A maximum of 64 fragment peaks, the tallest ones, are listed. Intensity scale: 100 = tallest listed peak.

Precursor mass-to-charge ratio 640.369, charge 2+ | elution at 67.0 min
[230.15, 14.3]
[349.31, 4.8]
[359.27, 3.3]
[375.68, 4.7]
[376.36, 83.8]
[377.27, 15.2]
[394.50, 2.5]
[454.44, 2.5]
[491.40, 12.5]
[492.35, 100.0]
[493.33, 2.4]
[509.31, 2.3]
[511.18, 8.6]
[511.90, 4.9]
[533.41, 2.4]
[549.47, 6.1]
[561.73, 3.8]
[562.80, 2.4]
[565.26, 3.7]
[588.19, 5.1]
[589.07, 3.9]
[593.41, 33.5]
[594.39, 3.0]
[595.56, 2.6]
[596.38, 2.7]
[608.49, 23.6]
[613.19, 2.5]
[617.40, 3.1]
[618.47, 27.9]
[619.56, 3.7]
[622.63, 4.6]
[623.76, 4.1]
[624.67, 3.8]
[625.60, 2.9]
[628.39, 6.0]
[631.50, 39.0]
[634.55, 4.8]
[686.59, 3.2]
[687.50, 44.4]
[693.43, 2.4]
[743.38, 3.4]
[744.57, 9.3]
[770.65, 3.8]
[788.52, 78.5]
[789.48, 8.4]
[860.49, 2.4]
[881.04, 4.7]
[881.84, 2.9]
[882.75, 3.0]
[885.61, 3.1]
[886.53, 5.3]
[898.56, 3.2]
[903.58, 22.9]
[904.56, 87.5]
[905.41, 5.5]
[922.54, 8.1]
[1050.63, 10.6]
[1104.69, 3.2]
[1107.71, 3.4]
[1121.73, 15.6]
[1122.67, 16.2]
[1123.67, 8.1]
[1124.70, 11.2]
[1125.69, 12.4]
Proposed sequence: [+229.1629]-FDTPVDK[+229.1629], high
Modifications: a TMT 6/10/11-plex tag on the N-terminus and a TMT 6/10/11-plex tag on K7; Molecular formula: C53[13C]8H96N10[15N]2O17; Monoisotopic mass: 1278.7225 Da; Explained intensity: 64%; Bond coverage: 5 of 6; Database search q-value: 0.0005; Species: Homo sapiens; Precursor neutral mass: 1278.723 Da; Residues whose order the peaks leave open: P4-V5
Fragment ions: y1 376.36, y2 491.40, y4 687.50, y5 788.52, y6 903.58, b1 377.27, b2 492.35, b3 593.41, b6 904.56, y1-NH3 359.27, y6-H2O 885.61, a1 349.31, p-H2O^2+ 631.50, b2 isotope 493.33, b3 isotope 594.39, b6 isotope 905.41

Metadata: The origin of the sample is Homo sapiens. Sample details: run type: fraction series; strain: Jurkat; material: cells; health: T-cell acute lymphoblastic leukemia cell line; time: 4 hours; tmt channels: vehicle (DMSO) x3, ALV1 1 µM, ALV2 1 µM; fraction: 14. For digestion, trypsin was used. Spectra were recorded on Orbitrap Fusion Lumos using CID fragmentation. MS2 resolution: low (0.5 m/z tolerance).